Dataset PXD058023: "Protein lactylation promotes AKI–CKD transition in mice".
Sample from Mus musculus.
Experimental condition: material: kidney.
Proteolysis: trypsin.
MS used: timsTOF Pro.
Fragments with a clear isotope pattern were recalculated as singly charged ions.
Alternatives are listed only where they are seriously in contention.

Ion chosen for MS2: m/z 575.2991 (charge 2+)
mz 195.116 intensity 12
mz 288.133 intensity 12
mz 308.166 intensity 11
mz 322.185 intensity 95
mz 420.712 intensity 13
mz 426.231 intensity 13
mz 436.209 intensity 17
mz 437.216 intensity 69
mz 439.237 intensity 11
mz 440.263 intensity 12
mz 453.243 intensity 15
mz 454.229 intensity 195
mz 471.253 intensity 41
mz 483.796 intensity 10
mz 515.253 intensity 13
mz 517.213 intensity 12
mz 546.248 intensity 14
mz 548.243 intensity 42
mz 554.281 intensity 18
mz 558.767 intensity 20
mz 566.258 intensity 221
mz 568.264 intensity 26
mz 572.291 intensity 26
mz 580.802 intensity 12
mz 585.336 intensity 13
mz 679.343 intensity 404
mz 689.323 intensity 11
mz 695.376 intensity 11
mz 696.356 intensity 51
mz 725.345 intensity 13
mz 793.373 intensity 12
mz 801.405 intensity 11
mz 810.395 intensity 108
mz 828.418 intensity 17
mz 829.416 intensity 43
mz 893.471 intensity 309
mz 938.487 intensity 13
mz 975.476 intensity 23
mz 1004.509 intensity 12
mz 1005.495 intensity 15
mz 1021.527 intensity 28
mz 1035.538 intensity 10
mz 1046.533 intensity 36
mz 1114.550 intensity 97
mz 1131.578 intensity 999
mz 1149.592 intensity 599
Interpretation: QQK(+86.04)LEDFR
How sure: highly likely, 90%
PTMs: hydroxyisobutyrylation on K3
Calculated monoisotopic mass: 1148.5826 Da
Error: +0.9 ppm
Intensity explained: 60%
Specificity: one end was not made by the enzyme
Stretches of unproven order: none
Annotated peaks:
y2: 322.185
y3: 437.216
b3-H2O: 453.243
b3-NH3: 454.229
b3: 471.253
y4-H2O: 548.243
y4: 566.258
int. K(+86.04)LED: 572.291
y5: 679.343
b5-H2O: 695.376
b5-NH3: 696.356
b6-H2O: 810.395
b6: 828.418
y6: 893.471
b7: 975.476
y7-NH3: 1004.509
y7: 1021.527
p: 1149.592